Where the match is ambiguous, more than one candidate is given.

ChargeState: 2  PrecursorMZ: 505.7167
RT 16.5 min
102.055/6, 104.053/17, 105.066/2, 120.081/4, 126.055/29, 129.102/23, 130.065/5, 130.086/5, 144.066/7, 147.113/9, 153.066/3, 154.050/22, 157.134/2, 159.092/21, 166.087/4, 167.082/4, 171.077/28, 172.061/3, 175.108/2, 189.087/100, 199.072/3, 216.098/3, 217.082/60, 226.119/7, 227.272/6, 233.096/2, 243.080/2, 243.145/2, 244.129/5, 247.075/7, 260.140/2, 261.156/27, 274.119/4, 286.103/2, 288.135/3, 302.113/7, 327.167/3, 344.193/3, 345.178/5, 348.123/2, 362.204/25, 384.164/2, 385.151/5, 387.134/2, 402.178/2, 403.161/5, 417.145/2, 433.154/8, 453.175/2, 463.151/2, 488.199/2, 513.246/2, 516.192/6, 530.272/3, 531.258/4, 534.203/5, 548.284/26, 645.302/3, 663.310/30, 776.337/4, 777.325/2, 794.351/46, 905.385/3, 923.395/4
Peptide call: SEMDWTNK
P(correct): 0.99
Other contenders: none close
Modifications: none
Calculated mass: 1009.4175 Da
Matched intensity: 77%
Observed mass: 1009.419 Da
Termini: one end was not made by the enzyme
Order taken from the database: none
Explained peaks:
imm E 102.055
imm M 104.053
y1-H2O 129.102
y1-NH3 130.086
y1 147.113
imm W 159.092
a2 189.087
b2-H2O 199.072
int TN 216.098
b2 217.082
y2-H2O 243.145
y2-NH3 244.129
int MD 247.075
int WT-CO 260.140
y2 261.156
int DW-CO 274.119
int WT 288.135
int DW 302.113
y3-H2O 344.193
y3-NH3 345.178
b3 348.123
y3 362.204
int WTN-H2O 384.164
int DWT-H2O 385.151
int WTN 402.178
int DWT 403.161
int MDW 433.154
b4 463.151
y4-H2O 530.272
y4-NH3 531.258
int MDWT 534.203
y4 548.284
y5-H2O 645.302
y5 663.310
y6-H2O 776.337
y6-NH3 777.325
y6 794.351
y7-H2O 905.385
y7 923.395

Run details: Digestion: trypsin. Fragmentation | HCD.